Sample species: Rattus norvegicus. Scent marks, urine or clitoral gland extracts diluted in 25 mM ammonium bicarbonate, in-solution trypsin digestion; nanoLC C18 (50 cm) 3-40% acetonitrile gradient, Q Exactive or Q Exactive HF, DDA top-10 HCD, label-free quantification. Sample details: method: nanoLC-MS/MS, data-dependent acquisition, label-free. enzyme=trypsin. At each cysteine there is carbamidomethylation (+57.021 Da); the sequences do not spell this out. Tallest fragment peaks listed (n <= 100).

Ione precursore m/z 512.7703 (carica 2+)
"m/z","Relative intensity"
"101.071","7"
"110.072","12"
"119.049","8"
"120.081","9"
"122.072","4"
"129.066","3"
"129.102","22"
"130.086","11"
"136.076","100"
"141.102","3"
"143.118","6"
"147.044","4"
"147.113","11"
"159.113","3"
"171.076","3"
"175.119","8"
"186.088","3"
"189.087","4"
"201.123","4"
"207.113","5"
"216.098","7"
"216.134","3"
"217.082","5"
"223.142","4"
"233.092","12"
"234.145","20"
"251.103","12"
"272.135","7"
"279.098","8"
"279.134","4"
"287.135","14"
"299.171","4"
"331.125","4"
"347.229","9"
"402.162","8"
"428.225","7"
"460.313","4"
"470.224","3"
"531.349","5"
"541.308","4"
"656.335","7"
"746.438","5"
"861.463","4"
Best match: YDTNALLSK, very strong, 99%
PTMs: none
Molecular formula: C45H73N11O16
Calculated monoisotopic mass: 1023.5237 Da
Matched intensity: 68%
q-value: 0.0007
From protein: Amino acid transporter heavy chain SLC3A1 (Slc3a1, Q64319)
Residues: 495-503
Protein's organism: Rattus norvegicus
Stretches of unproven order: T3-N4
Fragment annotation: imm. Y at 136.076, y1-H2O at 129.102, y2 at 234.145, TNA internal at 287.135, a2 at 251.103, y1 at 147.113, y1-NH3 at 130.086, y3 at 347.229, b2 at 279.098, DTNA internal at 402.162, TN internal at 216.098, y7 at 746.438, y5 at 531.349, DT internal at 217.082, DTN internal at 331.125, NAL internal at 299.171, DT-CO internal at 189.087, y8 at 861.463, y4 at 460.313, LS internal at 201.123, y2-H2O at 216.134, NA internal at 186.088